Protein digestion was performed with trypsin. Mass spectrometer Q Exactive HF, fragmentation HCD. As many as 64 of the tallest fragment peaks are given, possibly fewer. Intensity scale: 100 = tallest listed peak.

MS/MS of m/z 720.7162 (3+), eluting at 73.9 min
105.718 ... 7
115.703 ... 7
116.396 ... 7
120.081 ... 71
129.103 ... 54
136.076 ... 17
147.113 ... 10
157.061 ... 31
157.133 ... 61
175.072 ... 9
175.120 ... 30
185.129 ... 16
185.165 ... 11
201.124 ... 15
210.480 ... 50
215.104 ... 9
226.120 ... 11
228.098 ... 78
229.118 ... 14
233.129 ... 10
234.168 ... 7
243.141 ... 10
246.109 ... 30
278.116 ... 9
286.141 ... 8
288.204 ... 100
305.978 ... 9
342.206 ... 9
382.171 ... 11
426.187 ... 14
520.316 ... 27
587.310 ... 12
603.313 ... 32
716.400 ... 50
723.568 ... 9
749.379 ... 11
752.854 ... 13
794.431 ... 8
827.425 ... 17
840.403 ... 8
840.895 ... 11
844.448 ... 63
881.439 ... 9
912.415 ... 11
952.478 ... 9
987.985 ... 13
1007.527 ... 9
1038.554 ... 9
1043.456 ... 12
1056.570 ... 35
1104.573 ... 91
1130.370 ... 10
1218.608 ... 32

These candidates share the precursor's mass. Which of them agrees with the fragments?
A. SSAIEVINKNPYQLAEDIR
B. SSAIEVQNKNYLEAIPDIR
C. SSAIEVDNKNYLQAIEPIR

SSAIEVINKNPYQLAEDIR, listed as A. Matching the b and y ions to the spectrum gives 12 for A, 5 for B and 5 for C.

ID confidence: confident, 99%
Fragment assignments: y2 = 288.204, y9 = 1104.573, b3-H2O = 228.098, y7 = 844.448, int. AI-CO = 157.133, y6 = 716.400, b10 = 1056.570, y10 = 1218.608, y5 = 603.313, b2-H2O = 157.061, y1 = 175.120, b3 = 246.109, immonium Y = 136.076, y7-NH3 = 827.425, int. AI = 185.129, int. EV-CO = 201.124, int. EV = 229.118, b6 = 587.310, y8 = 1007.527, b2 = 175.072, b10-H2O = 1038.554, int. IEV = 342.206